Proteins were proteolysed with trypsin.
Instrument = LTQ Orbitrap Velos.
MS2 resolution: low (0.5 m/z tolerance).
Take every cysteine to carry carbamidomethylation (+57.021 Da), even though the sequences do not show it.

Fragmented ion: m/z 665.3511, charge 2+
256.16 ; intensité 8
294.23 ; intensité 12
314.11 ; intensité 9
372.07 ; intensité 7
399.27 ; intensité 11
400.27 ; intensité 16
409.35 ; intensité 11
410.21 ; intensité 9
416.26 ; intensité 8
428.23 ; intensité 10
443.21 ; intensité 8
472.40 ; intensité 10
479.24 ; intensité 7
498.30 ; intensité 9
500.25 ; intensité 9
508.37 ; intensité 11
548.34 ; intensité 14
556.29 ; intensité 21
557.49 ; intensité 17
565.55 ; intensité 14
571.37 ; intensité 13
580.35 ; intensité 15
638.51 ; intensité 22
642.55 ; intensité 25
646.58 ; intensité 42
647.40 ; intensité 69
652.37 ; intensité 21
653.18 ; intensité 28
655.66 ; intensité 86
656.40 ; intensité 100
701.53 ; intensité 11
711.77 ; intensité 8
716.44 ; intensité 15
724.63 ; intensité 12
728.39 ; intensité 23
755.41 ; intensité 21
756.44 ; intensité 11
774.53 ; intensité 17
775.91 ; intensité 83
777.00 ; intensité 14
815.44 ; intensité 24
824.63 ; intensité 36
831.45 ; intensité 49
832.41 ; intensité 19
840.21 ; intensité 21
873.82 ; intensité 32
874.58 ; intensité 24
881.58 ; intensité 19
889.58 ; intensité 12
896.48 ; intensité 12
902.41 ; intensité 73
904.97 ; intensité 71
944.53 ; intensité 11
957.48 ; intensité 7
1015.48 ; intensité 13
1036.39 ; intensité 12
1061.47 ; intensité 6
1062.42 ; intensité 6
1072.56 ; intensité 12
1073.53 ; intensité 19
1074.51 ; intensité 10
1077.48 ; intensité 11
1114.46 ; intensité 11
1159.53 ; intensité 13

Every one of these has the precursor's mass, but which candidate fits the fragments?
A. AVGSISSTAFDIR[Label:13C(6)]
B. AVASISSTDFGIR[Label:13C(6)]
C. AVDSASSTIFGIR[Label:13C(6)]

The answer is A.

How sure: 0.90
Labelled peaks: 656.40 -> parent-H2O^2+ | 902.41 -> y8 | 815.44 -> y7 | 728.39 -> y6 | 556.29 -> y4 | 774.53 -> b9 | 400.27 -> a5 | 580.35 -> y11^2+ | 1159.53 -> y11 | 1015.48 -> y9 | 294.23 -> y2 | 1036.39 -> b11 | 508.37 -> y9^2+ | 409.35 -> y3 | 428.23 -> b5